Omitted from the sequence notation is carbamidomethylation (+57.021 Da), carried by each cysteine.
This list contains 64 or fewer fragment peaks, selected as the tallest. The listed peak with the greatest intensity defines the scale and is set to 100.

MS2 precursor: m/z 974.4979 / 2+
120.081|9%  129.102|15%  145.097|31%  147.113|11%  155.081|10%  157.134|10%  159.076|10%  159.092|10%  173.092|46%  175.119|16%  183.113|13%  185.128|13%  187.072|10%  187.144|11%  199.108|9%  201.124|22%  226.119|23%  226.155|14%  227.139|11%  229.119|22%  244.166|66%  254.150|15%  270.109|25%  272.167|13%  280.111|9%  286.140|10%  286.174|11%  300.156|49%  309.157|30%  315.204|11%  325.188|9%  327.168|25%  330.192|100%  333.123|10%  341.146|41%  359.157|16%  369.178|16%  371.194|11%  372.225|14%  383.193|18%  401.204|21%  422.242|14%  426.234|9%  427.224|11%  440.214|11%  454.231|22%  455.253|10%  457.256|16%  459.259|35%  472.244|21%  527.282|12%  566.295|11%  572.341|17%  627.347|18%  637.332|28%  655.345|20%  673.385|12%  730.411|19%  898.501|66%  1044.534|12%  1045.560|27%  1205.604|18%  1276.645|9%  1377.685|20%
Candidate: TALDAVTACFPAGTLSGAPK (confident, 99%)
Mods: only the fixed ones; Calculated monoisotopic mass: 1946.9772 Da; Bonds covered: 17 of 19; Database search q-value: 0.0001; Source protein: Anthranilate synthase component 1 (trpE, P9WFX3); Protein positions: 402-421; Taxon: Mycobacterium tuberculosis
Peaks accounted for: 120.081 immonium F, 129.102 y1-H2O, 145.097 a2, 147.113 y1, 155.081 b2-H2O, 157.134 AL-CO internal, 159.076 GT internal, 173.092 b2, 183.113 VT-H2O internal, 185.128 AL internal, 187.072 DA internal, 201.124 VT internal, 226.119 PAG internal, 226.155 y2-H2O, 227.139 y2-NH3, 229.119 LD internal, 244.166 y2, 286.140 DAV internal, 286.174 b3, 300.156 ALD internal, 315.204 y3, 327.168 PAGT internal, 333.123 TAC internal, 371.194 ALDA internal, 372.225 y4, 383.193 b4-H2O, 401.204 b4, 454.231 b5-H2O, 459.259 y5, 472.244 b5, 527.282 PAGTLS internal, 572.341 y6, 673.385 y7, 730.411 y8, 898.501 y10, 1045.560 y11, 1205.604 y12, 1276.645 y13, 1377.685 y14

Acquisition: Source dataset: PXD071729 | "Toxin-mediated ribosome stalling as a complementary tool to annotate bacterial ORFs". The sample under study is from Mycobacterium tuberculosis H37Rv. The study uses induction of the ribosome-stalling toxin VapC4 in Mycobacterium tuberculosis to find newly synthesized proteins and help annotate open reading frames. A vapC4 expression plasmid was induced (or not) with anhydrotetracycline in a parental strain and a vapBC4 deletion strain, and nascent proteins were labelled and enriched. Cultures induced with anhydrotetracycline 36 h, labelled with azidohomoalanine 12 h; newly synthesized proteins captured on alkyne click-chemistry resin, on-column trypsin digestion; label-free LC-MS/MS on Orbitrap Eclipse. The protein sample was treated with trypsin for digestion. Acquired on Orbitrap Eclipse.